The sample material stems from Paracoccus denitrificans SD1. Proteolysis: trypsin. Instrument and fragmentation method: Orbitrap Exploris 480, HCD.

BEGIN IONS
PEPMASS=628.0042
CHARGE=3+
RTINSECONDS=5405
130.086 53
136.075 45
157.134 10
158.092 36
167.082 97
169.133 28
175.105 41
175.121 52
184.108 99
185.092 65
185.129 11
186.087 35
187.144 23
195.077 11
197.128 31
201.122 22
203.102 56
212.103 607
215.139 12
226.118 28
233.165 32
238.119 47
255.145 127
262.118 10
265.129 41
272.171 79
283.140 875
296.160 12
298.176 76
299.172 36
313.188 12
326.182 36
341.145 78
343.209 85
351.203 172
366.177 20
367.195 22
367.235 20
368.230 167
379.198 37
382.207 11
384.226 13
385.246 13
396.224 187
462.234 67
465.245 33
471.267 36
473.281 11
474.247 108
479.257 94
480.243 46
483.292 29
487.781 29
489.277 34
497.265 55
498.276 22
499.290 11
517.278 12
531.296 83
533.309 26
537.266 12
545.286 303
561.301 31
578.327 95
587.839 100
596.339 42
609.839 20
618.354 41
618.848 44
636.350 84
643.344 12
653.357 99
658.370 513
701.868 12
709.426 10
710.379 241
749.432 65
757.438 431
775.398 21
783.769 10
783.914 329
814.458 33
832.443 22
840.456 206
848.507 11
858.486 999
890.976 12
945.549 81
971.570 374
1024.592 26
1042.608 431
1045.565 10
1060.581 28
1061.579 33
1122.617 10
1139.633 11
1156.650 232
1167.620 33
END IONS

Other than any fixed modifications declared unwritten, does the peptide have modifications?
Nope.

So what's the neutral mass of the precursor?
M = (m/z − 1.00728) × 3 = 1880.991 Da.

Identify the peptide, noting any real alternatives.
TTLFNMISGVYRPGLGR
Confidence: 99%

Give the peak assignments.
136.075: immonium Y, 158.092: y_1-NH3, 175.105: a_2, 175.121: y_1, 185.092: b_2-H2O, 203.102: b_2, 298.176: b_3-H2O, 487.781: y_9 2+, 531.296: y_10 2+, 587.839: y_11 2+, 653.357: y_12 2+, 701.868: y_13-NH3 2+, 710.379: y_13 2+, 775.398: y_14-NH3 2+, 783.914: y_14 2+, 840.456: y_15 2+, 890.976: y_16 2+, 1061.579: y_10, 1156.650: y_11-H2O

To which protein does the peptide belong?
Amino acid/amide ABC transporter ATP-binding protein 1, HAAT family (Pden_4794, A1BBG1), residues 43 to 59.

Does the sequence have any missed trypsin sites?
Zero.

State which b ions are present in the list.
b2.